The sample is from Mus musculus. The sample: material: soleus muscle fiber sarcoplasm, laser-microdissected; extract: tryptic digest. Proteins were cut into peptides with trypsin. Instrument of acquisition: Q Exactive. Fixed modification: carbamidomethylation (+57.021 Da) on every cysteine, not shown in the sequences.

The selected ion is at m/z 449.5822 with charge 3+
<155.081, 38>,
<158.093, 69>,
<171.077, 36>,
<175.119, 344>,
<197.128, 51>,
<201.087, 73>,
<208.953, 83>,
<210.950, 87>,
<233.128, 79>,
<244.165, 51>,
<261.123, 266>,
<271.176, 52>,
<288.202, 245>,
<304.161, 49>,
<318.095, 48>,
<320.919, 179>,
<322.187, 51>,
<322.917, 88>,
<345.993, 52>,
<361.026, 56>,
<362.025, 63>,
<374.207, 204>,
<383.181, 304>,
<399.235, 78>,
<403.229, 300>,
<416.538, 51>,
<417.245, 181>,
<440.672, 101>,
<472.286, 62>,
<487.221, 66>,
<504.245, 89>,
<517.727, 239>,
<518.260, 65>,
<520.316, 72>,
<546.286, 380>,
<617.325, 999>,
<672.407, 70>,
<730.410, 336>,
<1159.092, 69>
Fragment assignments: y1 +R 175.12; y2 +L 288.20; y3 +E 417.25; y4 +E 546.29; b4 504.25; b5 +I 617.33; b6 +L 730.41; y1-NH3 158.09; y2-NH3 271.18; y3-H2O 399.24; b4-NH3 487.22; int. AE 201.09; int. PY-CO 233.13; int. PY 261.12; int. PYI 374.21
First choice: DKPYILAEELR, probability 0.99
Molecular formula: C61H99N15O19; Theoretical neutral mass: 1345.7242 Da; Precursor error: +0.4 ppm; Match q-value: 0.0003; Organism: Mus musculus; Cleavage: one end was not made by the enzyme